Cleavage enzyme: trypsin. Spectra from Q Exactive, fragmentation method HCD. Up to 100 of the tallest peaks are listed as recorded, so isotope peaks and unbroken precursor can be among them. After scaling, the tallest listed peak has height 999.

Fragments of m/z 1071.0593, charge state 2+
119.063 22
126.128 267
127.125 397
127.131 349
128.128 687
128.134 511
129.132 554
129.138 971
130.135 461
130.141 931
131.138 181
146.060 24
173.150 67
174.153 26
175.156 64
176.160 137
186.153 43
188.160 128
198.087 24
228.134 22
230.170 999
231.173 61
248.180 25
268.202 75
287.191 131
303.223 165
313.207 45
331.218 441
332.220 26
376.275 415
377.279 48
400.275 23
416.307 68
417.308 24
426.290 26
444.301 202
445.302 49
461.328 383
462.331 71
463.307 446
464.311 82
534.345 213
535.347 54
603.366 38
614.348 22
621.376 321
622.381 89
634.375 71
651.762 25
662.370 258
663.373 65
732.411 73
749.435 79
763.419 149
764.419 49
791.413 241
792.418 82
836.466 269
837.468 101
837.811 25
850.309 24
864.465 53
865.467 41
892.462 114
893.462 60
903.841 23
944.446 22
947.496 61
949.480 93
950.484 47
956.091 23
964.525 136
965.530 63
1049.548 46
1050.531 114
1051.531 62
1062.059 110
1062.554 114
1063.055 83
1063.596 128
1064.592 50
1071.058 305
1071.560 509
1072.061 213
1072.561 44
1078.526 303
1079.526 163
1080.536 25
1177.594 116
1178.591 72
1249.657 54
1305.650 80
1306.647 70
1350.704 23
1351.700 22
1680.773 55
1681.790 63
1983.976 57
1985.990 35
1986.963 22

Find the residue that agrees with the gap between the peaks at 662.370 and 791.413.
Subtraction gives 129.043, which matches the residue mass of glutamate (E) (129.043).

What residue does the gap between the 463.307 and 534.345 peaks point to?
With a residue mass of 71.037, alanine (A) matches the gap of 71.038.

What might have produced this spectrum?
(tmt)-TLW(diox)ETGEVQSQSASK(tmt)
Reliability: 0.90
Other contenders: n/a

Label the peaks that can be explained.
| m/z | ion |
|---|---|
| 126.128 | reporter ion |
| 127.125 | reporter ion |
| 127.131 | reporter ion |
| 128.128 | reporter ion |
| 128.134 | reporter ion |
| 129.132 | reporter ion |
| 129.138 | reporter ion |
| 130.135 | reporter ion |
| 130.141 | reporter ion |
| 131.138 | reporter ion |
| 228.134 | VQ internal |
| 230.170 | whole tag |
| 231.173 | whole tag isotope |
| 303.223 | a1 |
| 331.218 | b1 |
| 332.220 | b1 isotope |
| 376.275 | y1 |
| 377.279 | y1 isotope |
| 416.307 | a2 |
| 417.308 | a2 isotope |
| 426.290 | b2-H2O |
| 444.301 | b2 |
| 445.302 | b2 isotope |
| 463.307 | y2 |
| 464.311 | y2 isotope |
| 534.345 | y3 |
| 535.347 | y3 isotope |
| 603.366 | y4-H2O |
| 621.376 | y4 |
| 622.381 | y4 isotope |
| 634.375 | a3 |
| 662.370 | b3 |
| 663.373 | b3 isotope |
| 732.411 | y5-NH3 |
| 749.435 | y5 |
| 763.419 | a4 |
| 764.419 | a4 isotope |
| 791.413 | b4 |
| 792.418 | b4 isotope |
| 836.466 | y6 |
| 837.468 | y6 isotope |
| 864.465 | a5 |
| 865.467 | a5 isotope |
| 892.462 | b5 |
| 893.462 | b5 isotope |
| 947.496 | y7-NH3 |
| 949.480 | b6 |
| 950.484 | b6 isotope |
| 964.525 | y7 |
| 965.530 | y7 isotope |
| 1050.531 | a7 |
| 1051.531 | a7 isotope |
| 1062.059 | prec-H2O++ |
| 1062.554 | prec-H2O++ isotope |
| 1063.055 | prec-H2O++ 2nd isotope |
| 1063.596 | y8 |
| 1064.592 | y8 isotope |
| 1071.058 | prec++ |
| 1071.560 | prec++ isotope |
| 1072.061 | prec++ 2nd isotope |
| 1072.561 | prec++ 3rd isotope |
| 1078.526 | b7 |
| 1079.526 | b7 isotope |
| 1080.536 | b7 2nd isotope |
| 1177.594 | b8 |
| 1178.591 | b8 isotope |
| 1249.657 | y10 |
| 1305.650 | b9 |
| 1306.647 | b9 isotope |
| 1350.704 | y11 |
| 1351.700 | y11 isotope |